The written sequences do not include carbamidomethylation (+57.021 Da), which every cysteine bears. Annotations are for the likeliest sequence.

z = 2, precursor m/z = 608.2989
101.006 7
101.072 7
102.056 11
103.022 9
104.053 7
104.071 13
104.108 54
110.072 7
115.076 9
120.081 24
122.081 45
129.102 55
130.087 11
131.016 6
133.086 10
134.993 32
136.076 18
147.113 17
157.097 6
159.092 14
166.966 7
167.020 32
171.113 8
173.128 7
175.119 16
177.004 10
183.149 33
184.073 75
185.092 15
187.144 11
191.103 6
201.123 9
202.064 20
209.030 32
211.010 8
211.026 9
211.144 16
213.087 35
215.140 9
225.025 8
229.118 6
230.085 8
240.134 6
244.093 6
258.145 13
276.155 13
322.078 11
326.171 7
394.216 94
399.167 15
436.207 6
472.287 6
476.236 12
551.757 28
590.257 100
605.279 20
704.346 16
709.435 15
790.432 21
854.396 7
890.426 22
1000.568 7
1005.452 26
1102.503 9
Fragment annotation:
129.10 y1-H2O
183.15 a2
551.76 y9^2+
1005.45 y8
890.43 y7
605.28 y5
147.11 y1
704.35 y6
211.14 b2
399.17 int(PDW)
159.09 immonium W
258.15 y2-H2O
276.16 y2
476.24 y4
130.09 y1-NH3
102.06 immonium E
1102.50 y9
326.17 b3
Leading candidate: LPDWVEAEEK
Certainty: 99%
Elemental formula: C55H82N12O19
Monoisotopic mass: 1214.5819 Da
Bonds covered: 8 of 9
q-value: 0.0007
Neutral mass: 1214.583 Da

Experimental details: Species: Macrostomum lignano. Sample details: strain: DV1. Proteins were subjected to digestion with trypsin. Spectra were acquired by HCD fragmentation; the instrument was Q Exactive.